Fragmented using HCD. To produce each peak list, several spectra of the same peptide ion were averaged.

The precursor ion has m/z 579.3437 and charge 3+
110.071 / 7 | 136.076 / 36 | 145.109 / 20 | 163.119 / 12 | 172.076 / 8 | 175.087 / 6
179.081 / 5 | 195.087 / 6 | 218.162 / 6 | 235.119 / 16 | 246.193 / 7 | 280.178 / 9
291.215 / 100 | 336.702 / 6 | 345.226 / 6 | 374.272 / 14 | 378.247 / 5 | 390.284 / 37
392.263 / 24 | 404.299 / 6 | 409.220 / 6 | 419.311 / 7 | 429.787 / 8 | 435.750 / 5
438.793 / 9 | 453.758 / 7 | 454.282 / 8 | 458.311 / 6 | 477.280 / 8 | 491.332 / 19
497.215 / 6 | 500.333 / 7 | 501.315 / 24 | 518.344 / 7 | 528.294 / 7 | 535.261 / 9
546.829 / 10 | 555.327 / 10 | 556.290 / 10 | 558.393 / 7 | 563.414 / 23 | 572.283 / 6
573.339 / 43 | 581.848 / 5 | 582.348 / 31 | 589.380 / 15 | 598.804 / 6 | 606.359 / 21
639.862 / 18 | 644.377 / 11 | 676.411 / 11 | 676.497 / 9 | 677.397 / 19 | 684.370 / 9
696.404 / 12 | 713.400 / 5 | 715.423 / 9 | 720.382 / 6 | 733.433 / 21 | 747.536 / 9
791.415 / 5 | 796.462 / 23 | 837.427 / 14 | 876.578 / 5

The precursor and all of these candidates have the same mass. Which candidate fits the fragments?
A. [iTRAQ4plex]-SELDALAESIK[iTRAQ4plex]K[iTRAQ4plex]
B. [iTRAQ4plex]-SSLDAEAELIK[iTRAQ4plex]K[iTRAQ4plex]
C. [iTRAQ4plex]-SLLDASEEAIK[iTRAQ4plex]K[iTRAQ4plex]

C: [iTRAQ4plex]-SLLDASEEAIK[iTRAQ4plex]K[iTRAQ4plex]. Match counts for b and y ions: 3 for A, 3 for B and 15 for C.

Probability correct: 0.99
Peak labels: 291.22 y1 | 573.34 b4 | 582.35 y8^2+ | 563.41 y2 | 145.11 cleaved tag | 639.86 y9^2+ | 374.27 y4^2+ | 696.40 y10^2+ | 644.38 b5 | 546.83 y7^2+ | 555.33 b4-H2O | 676.50 y3 | 747.54 y4 | 438.79 y5^2+ | 429.79 y5-H2O^2+ | 458.31 b3 | 345.23 b2 | 713.40 b6-H2O | 876.58 y5